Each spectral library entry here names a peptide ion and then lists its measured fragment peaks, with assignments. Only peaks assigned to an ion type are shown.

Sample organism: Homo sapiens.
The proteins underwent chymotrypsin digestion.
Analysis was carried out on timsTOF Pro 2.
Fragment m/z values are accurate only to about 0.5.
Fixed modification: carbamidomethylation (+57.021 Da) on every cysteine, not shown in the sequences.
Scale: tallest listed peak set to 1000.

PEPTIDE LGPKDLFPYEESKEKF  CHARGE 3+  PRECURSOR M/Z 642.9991
(423.26, 64) (y3)
(434.78, 106) (b8++)
(448.75, 52) (y7++)
(473.30, 105) (y11+++)
(511.31, 99) (b5)
(534.27, 62) (y4-NH3)
(569.80, 63) (y9-H2O++)
(578.80, 698) (y9++)
(586.65, 87) (y14+++)
(588.33, 89) (b15+++)
(620.36, 50) (y5-H2O)
(624.39, 281) (b6)
(625.39, 104) (b6 13C)
(637.35, 172) (parent-H2O+++)
(638.37, 101) (y5)
(652.33, 42) (y10++)
(767.41, 160) (y6)
(768.40, 52) (y6 13C)
(771.45, 1000) (b7)
(772.46, 402) (b7 13C)
(879.43, 114) (y7-NH3 or y14++)
(881.45, 222) (b15++)
(896.44, 340) (y7)
(897.44, 96) (y7 13C)
(1156.53, 107) (y9)
Confidence in the match: 0.99

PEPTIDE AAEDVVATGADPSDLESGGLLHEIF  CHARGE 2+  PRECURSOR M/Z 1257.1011
(486.25, 353) (b5)
(487.25, 105) (b5 13C)
(545.29, 114) (y4)
(557.27, 90) (a6)
(585.31, 845) (b6)
(586.31, 253) (b6 13C)
(628.35, 57) (a7)
(656.34, 1000) (b7)
(657.34, 161) (b7 13C)
(658.37, 114) (y5)
(739.37, 233) (b8-H2O)
(757.39, 856) (b8)
(758.39, 188) (b8 13C)
(771.47, 57) (y6)
(814.40, 75) (b9)
(885.44, 481) (b10 or y8)
(972.50, 126) (y9)
(1000.45, 907) (b11)
(1001.46, 354) (b11 13C)
(1118.02, 110) (b23++)
(1175.04, 674) (b24++)
(1248.58, 308) (parent-H2O++)
(1249.07, 293) (parent-NH3++)
Confidence in the match: 0.99

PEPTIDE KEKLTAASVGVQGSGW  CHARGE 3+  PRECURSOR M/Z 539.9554
(262.15, 446) (y2)
(388.19, 197) (y4-H2O)
(484.31, 229) (b10-H2O++)
(493.31, 195) (b10++)
(499.22, 187) (b4)
(534.25, 375) (y5)
(542.85, 447) (b11++)
(600.39, 556) (b5)
(606.87, 517) (b12++)
(626.38, 238) (b13-H2O++)
(635.37, 751) (b13++)
(678.89, 1000) (b14++)
(690.33, 271) (y7)
(707.40, 738) (b15++)
(742.45, 224) (b7)
(811.47, 198) (b8-H2O)
(829.48, 393) (b8)
(830.48, 214) (b8 13C)
(928.53, 263) (b9)
(985.56, 274) (b10)
Confidence in the match: 0.99

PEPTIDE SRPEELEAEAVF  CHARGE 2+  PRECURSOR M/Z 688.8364
(227.15, 56) (b2-NH3)
(265.19, 68) (y2)
(456.75, 319) (b8++)
(470.26, 46) (b4)
(512.27, 117) (b9-H2O++)
(518.29, 39) (y5-H2O)
(521.27, 928) (b9++)
(547.78, 122) (b10-H2O++)
(556.79, 1000) (b10++)
(599.30, 122) (b5)
(606.32, 276) (b11++)
(665.35, 32) (y6)
(712.38, 200) (b6)
(713.38, 44) (b6 13C)
(841.41, 302) (b7)
(912.44, 334) (b8)
(913.45, 150) (b8 13C)
(1041.47, 438) (b9)
(1042.48, 208) (b9 13C)
(1084.51, 73) (a10)
(1112.51, 855) (b10)
(1113.51, 500) (b10 13C)
(1211.57, 133) (b11)
(1212.56, 48) (b11 13C)
Confidence in the match: 0.99

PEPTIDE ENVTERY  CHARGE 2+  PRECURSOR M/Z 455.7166
(226.12, 47) (b2-H2O)
(244.13, 27) (b2)
(334.20, 48) (y5++)
(338.21, 86) (y2)
(391.19, 36) (y6++)
(426.23, 20) (b4-H2O)
(449.25, 66) (y3-H2O)
(467.25, 364) (y3)
(468.26, 56) (y3 13C)
(550.29, 67) (y4-H2O)
(568.30, 1000) (y4)
(569.30, 242) (y4 13C)
(667.36, 427) (y5)
(668.36, 153) (y5 13C)
(781.39, 124) (y6)
(782.40, 42) (y6 13C)
Confidence in the match: 0.99